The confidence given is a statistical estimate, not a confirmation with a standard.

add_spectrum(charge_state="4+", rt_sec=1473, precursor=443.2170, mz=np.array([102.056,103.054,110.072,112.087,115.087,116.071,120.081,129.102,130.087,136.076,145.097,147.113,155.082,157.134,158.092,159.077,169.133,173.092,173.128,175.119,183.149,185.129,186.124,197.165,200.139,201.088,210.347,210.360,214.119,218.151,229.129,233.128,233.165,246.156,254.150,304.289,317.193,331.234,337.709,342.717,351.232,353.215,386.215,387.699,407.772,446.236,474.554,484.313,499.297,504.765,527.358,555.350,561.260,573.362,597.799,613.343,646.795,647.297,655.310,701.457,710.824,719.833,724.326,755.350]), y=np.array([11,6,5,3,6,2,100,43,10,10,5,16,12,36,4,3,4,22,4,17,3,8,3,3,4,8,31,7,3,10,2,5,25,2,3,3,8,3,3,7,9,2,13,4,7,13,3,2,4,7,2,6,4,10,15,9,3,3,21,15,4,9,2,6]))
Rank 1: FIAEDADRKYDEAAR
Estimated probability: 0.99
Modifications: none; Theoretical neutral mass: 1768.8380 Da; Precursor mass error: +0.5 ppm; Matched intensity: 54%; Cleavages seen: 12 of 14; Neutral mass: 1768.839 Da; Stretches of unproven order: F1-I2, R8-K9
Matched peaks:
120.081	imm(F)
157.134	internal IA-CO
233.165	a2
173.092	internal AE-CO
655.310	y11 2+
175.119	y1
597.799	y10 2+
446.236	y4
102.056	imm(E)
136.076	imm(Y)
719.833	y12 2+
185.129	internal IA
201.088	internal AE
317.193	y3
504.765	y8 2+
755.350	y13 2+
158.092	y1-NH3
710.824	y12-H2O 2+
561.260	y5
647.297	b6
646.795	y11-NH3 2+
112.087	imm(R-NH3)
724.326	y6
246.156	y2
229.129	y2-NH3

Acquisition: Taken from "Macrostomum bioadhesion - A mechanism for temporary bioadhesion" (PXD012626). Sample organism: Macrostomum lignano. The study identifies the proteins behind temporary adhesion in the flatworm Macrostomum lignano. Adhesive footprints from intact and tail-amputated worms, deglycosylated tail tissue, and lectin PNA pull-downs with blocked-lectin controls were analysed by LC-MS/MS after digestion with different proteases. The sample: strain: DV1. The peptides result from digestion with trypsin. The spectra come from Q Exactive, and fragmentation was by HCD.